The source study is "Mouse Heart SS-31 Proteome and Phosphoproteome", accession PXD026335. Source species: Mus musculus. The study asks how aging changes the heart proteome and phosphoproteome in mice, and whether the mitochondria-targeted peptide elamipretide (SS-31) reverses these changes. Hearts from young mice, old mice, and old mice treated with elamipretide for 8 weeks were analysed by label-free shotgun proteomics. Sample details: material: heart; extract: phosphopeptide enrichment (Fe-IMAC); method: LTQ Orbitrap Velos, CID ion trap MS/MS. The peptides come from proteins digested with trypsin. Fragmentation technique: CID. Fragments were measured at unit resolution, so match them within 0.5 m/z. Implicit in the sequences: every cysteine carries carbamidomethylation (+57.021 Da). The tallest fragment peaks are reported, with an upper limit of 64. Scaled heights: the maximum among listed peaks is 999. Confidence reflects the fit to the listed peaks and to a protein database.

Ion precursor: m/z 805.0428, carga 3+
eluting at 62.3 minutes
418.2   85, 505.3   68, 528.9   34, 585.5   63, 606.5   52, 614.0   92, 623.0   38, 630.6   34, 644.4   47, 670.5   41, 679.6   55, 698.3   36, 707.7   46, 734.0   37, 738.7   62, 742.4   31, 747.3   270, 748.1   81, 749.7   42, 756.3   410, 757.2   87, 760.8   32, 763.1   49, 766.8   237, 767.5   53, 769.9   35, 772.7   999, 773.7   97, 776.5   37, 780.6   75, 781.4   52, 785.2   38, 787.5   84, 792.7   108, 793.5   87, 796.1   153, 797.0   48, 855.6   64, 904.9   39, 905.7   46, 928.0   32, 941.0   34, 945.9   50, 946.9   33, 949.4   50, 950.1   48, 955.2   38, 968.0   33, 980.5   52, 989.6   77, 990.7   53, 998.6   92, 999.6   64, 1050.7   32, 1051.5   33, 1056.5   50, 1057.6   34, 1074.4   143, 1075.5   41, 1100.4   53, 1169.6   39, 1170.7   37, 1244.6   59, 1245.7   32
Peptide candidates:
- ITVEKDPDSALGIS(ph)DGETSPSSK [85%]
Chemical formula: C97H162N25O44P
Calculated mass: 2412.0945 Da
Error: +5.0 ppm
Share of listed intensity explained: 40%
Bonds covered: 7 of 22
Protein: Cordon-bleu protein-like 1 (Cobll1, Q3UMF0)
Position in protein: 533-555
Assigned peaks:
772.7  parent-H3PO4+++
766.8  y16-H3PO4++
1074.4  y10+
792.7  y8+
614.0  b12++ or y12-H2O++
998.6  b19++
418.2  y4+
505.3  y5+
1244.6  y12+
606.5  y6+
1075.5  y10+ isotope
623.0  y12++
955.2  b18++
1245.7  y12+ isotope
1050.7  y20++